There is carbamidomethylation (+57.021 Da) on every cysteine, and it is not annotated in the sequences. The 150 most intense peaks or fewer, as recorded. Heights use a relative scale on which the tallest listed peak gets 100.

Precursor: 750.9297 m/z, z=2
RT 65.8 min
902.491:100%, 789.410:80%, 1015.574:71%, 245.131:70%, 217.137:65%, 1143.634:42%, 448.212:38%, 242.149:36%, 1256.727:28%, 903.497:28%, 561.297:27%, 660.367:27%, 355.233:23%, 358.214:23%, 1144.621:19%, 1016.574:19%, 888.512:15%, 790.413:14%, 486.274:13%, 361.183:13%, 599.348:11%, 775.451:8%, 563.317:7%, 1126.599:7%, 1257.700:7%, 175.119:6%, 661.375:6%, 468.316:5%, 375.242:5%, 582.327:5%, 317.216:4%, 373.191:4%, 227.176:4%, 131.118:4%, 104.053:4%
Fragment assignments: 175.119 = y1 +R, 361.183 = y3 +GE, 448.212 = y4 +S, 561.297 = y5 +L, 660.367 = y6 +V, 789.410 = y7 +E, 902.491 = y8 +L, 1015.574 = y9 +L, 1143.634 = y10 +Q, 1256.727 = y11 +L, 245.131 = b2 +ML, 358.214 = b3 +L, 486.274 = b4 +Q, 599.348 = b5 +L, 1126.599 = y10-NH3, 563.317 = y10-H2O²⁺, 582.327 = b5-NH3, 217.137 = a2, 227.176 = internal-LL, 242.149 = internal-LQ, 355.233 = internal-LLQ, 468.316 = internal-LLQL, 104.053 = immonium M, 661.375 = y6 iso1, 790.413 = y7 iso1, 903.497 = y8 iso1, 1016.574 = y9 iso1
Peptide candidates:
1. MLLQLLEVLSGER - firm
PTMs: none
Calculated monoisotopic mass: 1499.8382 Da
Matched intensity: 92%
Bonds covered: 10 of 12
Residues the ladder does not order: M1-L2, G11-E12

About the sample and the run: The sample: material: salivary glands (mature females); extract: soluble protein, trypsin digest. Protease: trypsin. Instrument for these spectra: Q Exactive Plus.